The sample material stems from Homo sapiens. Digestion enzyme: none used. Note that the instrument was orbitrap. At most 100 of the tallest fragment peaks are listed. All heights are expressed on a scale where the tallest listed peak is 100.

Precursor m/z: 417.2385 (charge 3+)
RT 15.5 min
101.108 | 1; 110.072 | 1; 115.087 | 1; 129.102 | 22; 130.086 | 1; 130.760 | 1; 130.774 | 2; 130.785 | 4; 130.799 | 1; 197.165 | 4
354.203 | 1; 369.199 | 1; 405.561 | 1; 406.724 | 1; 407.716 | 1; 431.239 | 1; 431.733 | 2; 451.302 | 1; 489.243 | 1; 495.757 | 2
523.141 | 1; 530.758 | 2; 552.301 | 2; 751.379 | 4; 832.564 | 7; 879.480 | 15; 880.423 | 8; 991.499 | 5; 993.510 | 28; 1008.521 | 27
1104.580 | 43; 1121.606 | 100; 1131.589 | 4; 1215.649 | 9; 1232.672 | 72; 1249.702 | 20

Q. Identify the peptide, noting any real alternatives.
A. KIEQRERYK
Confidence: 99%

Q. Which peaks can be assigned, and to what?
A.
101.108  a1
129.102  y1-18
130.086  y1-17
354.203  b3-17
431.239  y6-18^2
431.733  y6-17^2
495.757  y7-18^2
552.301  b8^2
879.480  y6
991.499  y7-17
1008.521  y7
1104.580  y8-17
1121.606  y8
1249.702  parent

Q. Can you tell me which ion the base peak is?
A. That peak, m/z 1121.606, is y8: the last 8 residues (IEQRERYK), charge 1+.

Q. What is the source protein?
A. Transformation/transcription domain-associated protein (TRRAP, Q9Y4A5), residues 3277 to 3285.